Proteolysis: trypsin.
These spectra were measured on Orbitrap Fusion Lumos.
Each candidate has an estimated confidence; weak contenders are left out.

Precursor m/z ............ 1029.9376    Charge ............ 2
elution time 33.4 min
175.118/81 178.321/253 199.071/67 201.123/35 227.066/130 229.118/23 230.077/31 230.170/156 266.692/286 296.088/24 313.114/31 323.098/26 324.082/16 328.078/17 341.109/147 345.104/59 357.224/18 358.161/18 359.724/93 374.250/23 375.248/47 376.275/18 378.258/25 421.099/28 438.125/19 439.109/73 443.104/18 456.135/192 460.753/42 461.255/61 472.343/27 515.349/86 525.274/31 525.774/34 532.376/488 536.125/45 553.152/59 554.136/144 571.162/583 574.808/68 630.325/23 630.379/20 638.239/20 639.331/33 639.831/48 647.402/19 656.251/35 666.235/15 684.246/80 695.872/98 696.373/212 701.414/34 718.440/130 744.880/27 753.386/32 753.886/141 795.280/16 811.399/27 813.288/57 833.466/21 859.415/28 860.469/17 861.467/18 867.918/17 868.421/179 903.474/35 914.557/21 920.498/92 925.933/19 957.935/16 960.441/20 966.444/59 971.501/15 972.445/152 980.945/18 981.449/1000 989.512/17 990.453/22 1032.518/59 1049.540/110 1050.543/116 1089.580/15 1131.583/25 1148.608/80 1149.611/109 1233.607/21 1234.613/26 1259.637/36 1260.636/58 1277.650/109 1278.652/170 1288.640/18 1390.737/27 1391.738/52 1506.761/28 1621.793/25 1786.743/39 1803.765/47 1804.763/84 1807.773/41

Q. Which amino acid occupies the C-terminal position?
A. That is arginine (R).

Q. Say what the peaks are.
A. {"y1": 175.118, "b2-H3PO4": 227.066, "whole tag": 230.170, "b3-H3PO4": 341.109, "int. DND": 345.104, "int. DIE": 358.161, "b4-H3PO4": 456.135, "y2-NH3": 515.349, "y7^2": 525.274, "y7^2 isotope": 525.774, "y2": 532.376, "b5-H3PO4": 571.162, "y8^2": 574.808, "y9-H2O^2": 630.325, "y3-NH3": 630.379, "y9^2": 639.331, "y9^2 isotope": 639.831, "y3": 647.402, "b6-H3PO4": 684.246, "y10^2": 695.872, "y4-NH3": 701.414, "y4": 718.440, "y11^2": 753.386, "b7-H3PO4": 813.288, "y5": 833.466, "y13^2": 867.918, "y6-NH3": 903.474, "y6": 920.498, "p-H3PO4^2": 980.945, "y7-NH3": 1032.518, "y7": 1049.540, "y7 isotope": 1050.543, "y8-NH3": 1131.583, "y8": 1148.608, "y8 isotope": 1149.611, "y9-H2O": 1259.637, "y9": 1277.650, "y9 isotope": 1278.652, "y10": 1390.737}

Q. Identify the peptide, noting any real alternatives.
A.
1. [Acetyl]-S[Phospho]DNDDIEVESDADK[TMT6plex]R (confident, 99%)